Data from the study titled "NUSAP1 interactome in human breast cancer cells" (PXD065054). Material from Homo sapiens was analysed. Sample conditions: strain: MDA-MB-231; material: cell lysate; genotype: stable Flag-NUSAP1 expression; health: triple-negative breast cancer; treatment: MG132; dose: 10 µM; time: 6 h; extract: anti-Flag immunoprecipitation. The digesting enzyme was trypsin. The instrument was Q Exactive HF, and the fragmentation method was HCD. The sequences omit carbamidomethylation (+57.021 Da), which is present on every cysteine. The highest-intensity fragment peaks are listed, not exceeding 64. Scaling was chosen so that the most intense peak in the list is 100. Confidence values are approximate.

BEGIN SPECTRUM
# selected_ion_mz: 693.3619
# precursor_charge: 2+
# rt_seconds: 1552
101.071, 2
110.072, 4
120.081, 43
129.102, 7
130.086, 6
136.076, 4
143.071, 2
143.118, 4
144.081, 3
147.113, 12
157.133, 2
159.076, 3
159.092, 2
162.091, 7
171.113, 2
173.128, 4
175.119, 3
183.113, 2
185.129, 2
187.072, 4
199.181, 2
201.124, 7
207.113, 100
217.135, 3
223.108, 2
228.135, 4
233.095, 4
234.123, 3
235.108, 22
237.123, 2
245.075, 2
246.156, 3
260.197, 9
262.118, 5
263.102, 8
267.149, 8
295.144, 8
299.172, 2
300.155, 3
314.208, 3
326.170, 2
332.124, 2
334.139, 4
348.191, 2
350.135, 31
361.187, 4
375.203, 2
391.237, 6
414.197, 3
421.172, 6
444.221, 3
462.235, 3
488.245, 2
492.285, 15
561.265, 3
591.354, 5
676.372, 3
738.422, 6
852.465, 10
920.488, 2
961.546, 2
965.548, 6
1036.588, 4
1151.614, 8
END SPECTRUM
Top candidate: SFDALNFVTMLK (confidence 99%)
Mods: none
Chemical formula: C64H100N14O18S
Mass error: +2.3 ppm
Share of listed intensity explained: 82%
Cleavages seen: 10 of 11
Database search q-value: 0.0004
Protein match: 3'-5' RNA helicase YTHDC2 (YTHDC2, Q9H6S0)
Residues: 713-724
Observed mass: 1384.709 Da
Residues whose order the peaks leave open: S1-F2
Peak labels:
* 147.11 = y1
* 260.20 = y2
* 391.24 = y3
* 492.29 = y4
* 591.35 = y5
* 738.42 = y6
* 852.47 = y7
* 965.55 = y8
* 1036.59 = y9
* 1151.61 = y10
* 235.11 = b2
* 350.14 = b3
* 421.17 = b4
* 129.10 = y1-H2O
* 130.09 = y1-NH3
* 332.12 = b3-H2O
* 207.11 = a2
* 157.13 = internal-AL-CO
* 159.08 = internal-DA-CO
* 173.13 = internal-VT-CO
* 183.11 = internal-VT-H2O
* 185.13 = internal-AL
* 187.07 = internal-DA
* 201.12 = internal-VT
* 228.14 = internal-LN
* 233.10 = internal-TM
* 234.12 = internal-NF-CO
* 262.12 = internal-NF
* 263.10 = internal-FD
* 299.17 = internal-ALN
* 300.16 = internal-DAL
* 334.14 = internal-FDA
* 348.19 = internal-FVT
* 361.19 = internal-NFV
* 375.20 = internal-LNF
* 414.20 = internal-DALN
* 462.24 = internal-NFVT
* 120.08 = imm F